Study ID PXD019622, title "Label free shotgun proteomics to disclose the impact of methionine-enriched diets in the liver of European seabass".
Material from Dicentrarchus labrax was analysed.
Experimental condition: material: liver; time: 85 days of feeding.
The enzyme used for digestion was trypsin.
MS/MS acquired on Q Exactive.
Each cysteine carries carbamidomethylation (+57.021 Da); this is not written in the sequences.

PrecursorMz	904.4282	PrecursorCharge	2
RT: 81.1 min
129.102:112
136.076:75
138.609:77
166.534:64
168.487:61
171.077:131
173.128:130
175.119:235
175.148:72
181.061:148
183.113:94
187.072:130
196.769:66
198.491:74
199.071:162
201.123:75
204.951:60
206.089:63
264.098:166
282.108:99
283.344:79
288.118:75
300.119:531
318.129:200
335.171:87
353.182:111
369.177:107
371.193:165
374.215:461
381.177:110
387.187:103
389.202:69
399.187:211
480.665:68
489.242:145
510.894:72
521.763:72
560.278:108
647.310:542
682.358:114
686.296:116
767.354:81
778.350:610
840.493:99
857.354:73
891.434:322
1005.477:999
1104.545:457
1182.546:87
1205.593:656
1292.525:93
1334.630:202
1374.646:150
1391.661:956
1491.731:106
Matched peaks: y1 +R (175.119) | y3 +AQ (374.215) | y4 +D (489.242) | y5 +A (560.278) | y6 +S (647.310) | y7 +M (778.350) | y8 +L (891.434) | y9 +N (1005.477) | y10 +V (1104.545) | y11 +T (1205.593) | y12 +E (1334.630) | y13 +G (1391.661) | b3 +EST (318.129) | b2-H2O (199.071) | b3-H2O (300.119) | b4-H2O (399.187) | b7-H2O (686.296) | internal-TV-CO (173.128) | internal-TV-H2O (183.113) | internal-GE (187.072) | internal-TV (201.123) | internal-GET (288.118) | internal-TVGE (387.187)
Call: ESTVGETVNLMSADAQR
Confidence in the match: very high
Calculated monoisotopic mass: 1806.8418 Da | Precursor mass error: +0.0 ppm | Backbone bonds with an ion: 13 of 16 | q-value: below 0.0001 | Taxon: Dicentrarchus labrax | Precursor neutral mass: 1806.842 Da | Order not fixed by the main ion series: E1-T3, A15-Q16